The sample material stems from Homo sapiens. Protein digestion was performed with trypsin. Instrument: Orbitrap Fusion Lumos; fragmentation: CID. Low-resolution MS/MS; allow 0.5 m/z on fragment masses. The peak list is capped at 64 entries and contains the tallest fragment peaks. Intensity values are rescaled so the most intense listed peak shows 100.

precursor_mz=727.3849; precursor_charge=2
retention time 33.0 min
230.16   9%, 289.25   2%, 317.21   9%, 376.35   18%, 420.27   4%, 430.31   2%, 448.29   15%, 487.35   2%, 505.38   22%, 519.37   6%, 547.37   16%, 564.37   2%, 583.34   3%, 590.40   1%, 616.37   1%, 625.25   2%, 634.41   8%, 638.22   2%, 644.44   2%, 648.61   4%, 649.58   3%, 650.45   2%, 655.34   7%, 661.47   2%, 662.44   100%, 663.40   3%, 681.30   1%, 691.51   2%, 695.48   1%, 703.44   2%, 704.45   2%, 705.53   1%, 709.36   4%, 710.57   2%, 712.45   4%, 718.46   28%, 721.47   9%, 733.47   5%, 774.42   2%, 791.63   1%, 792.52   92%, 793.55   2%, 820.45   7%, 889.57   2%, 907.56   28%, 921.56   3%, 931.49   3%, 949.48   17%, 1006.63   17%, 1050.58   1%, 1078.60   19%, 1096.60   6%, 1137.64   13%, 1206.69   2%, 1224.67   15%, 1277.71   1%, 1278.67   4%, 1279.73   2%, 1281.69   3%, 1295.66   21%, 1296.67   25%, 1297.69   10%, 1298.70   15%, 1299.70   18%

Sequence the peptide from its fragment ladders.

The precursor ion (m/z 727.3849, charge 2+) has a neutral mass of 1452.755 Da.

y series, read from the C-terminus, starting from water plus a proton (19.018):
y1 376.35: +357.33 = K(+229.16)
y2 505.38: +129.03 = E
y3 634.41: +129.03 = E
y4 721.47: +87.06 = S
y5 792.52: +71.05 = A
y6 907.56: +115.04 = D
y7 1006.63: +99.07 = V
y8 1137.64: +131.01 = M
Gap between the last y ion and the whole peptide (MH+): 316.12 = S with the terminal +229.16

Here is the b series, read from the N-terminus and starting from a proton (1.007):
b1 317.21: +316.20 = S with the terminal +229.16
b2 448.29: +131.08 = M
b3 547.37: +99.08 = V
b4 662.44: +115.07 = D
b5 733.47: +71.03 = A
b6 820.45: +86.98 = S
b7 949.48: +129.03 = E
b8 1078.60: +129.12 = E
Mass difference, last b ion to MH+ minus H2O: 357.15 = K(+229.16)

The match is the peptide (+229.16)-SMVDASEEK(+229.16). Its calculated mass is 1452.754 Da.

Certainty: very high
Ions assigned: a1+ at 289.25 | b1+ at 317.21 | y1+ at 376.35 | a2+ at 420.27 | b2-H2O+ at 430.31 | b2+ at 448.29 | y2+ at 505.38 | a3+ at 519.37 | b3+ at 547.37 | y3+ at 634.41 | b4-H2O+ at 644.44 | b4+ at 662.44 | b4+ isotope at 663.40 | y4-H2O+ at 703.44 | y4-NH3+ at 704.45 | y4-NH3+ isotope at 705.53 | parent-H2O++ at 718.46 | y4+ at 721.47 | b5+ at 733.47 | y5-H2O+ at 774.42 | y5+ at 792.52 | y5+ isotope at 793.55 | b6+ at 820.45 | y6+ at 907.56 | a7+ at 921.56 | b7-H2O+ at 931.49 | b7+ at 949.48 | y7+ at 1006.63 | b8+ at 1078.60 | y8+ at 1137.64